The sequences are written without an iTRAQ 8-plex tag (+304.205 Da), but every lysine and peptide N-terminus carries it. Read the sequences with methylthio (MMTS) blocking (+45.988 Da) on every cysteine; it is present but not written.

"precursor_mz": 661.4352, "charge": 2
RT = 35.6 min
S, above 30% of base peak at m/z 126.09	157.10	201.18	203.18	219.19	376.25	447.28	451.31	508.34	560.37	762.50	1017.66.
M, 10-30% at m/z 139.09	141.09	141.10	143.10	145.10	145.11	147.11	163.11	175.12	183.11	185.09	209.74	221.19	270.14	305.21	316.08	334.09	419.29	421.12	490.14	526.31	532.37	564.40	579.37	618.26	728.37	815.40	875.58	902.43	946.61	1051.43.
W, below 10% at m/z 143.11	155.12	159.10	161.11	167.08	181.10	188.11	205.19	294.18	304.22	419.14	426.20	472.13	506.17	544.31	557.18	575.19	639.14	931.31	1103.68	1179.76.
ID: AAIPTIK (98%)
Modified residues: only the fixed ones | Theoretical neutral mass: 1320.8590 Da | Matched intensity: 36% | Measured neutral mass: 1320.856 Da | Residues whose order the peaks leave open: P4-T5
Peaks accounted for: b2 447.28, y4 762.50, b3 560.37, b1 376.25, y1 451.31, tag ion 305.21, a3 532.37, y6 946.61, a2 419.29, y2 564.40, y5 875.58

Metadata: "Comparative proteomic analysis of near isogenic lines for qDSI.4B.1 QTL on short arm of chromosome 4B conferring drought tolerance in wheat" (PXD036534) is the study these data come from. Species: Triticum aestivum. Flag leaf protein extracted in SDS buffer, chloroform/methanol precipitated, trypsin digested, reduced/alkylated (TCEP/MMTS), iTRAQ 8-plex labelled and pooled; high-pH C18 fractionation into 12 fractions; nanoLC C18 on Q Exactive HF, data-dependent MS/MS. Recorded for this sample: strain: near-isogenic line pair qDSI.4B.1-8; material: flag leaf; time: 7 days after anthesis; fraction: 8. For digestion, trypsin was used. Recorded on Q Exactive HF.